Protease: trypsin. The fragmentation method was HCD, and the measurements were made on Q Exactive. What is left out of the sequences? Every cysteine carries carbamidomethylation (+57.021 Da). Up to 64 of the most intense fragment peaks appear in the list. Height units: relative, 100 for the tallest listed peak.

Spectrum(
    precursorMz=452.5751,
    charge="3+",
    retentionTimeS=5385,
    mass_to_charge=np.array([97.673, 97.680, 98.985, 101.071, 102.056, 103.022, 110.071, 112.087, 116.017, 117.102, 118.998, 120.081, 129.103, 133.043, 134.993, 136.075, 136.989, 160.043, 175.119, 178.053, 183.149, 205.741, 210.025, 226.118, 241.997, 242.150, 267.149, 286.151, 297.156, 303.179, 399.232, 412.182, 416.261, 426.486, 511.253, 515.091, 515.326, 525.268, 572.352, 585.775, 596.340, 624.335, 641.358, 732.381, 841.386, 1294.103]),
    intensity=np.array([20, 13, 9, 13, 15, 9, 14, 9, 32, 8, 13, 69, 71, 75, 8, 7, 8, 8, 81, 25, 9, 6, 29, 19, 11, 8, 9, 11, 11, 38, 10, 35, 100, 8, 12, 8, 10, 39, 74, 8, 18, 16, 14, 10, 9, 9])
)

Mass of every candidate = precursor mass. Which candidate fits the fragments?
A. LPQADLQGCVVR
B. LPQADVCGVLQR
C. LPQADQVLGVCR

LPQADVCGVLQR, option B.

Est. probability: 99%
Explained peaks: 101.071 = imm. Q, 112.087 = imm. R-NH3, 133.043 = imm. C(cam), 175.119 = y1, 183.149 = a2, 286.151 = y2-NH3, 297.156 = int(PQA), 303.179 = y2, 399.232 = y3-NH3, 412.182 = int(PQAD), 416.261 = y3, 511.253 = int(PQADV), 515.326 = y4, 525.268 = b5, 572.352 = y5, 596.340 = a6, 624.335 = b6, 732.381 = y6, 841.386 = b8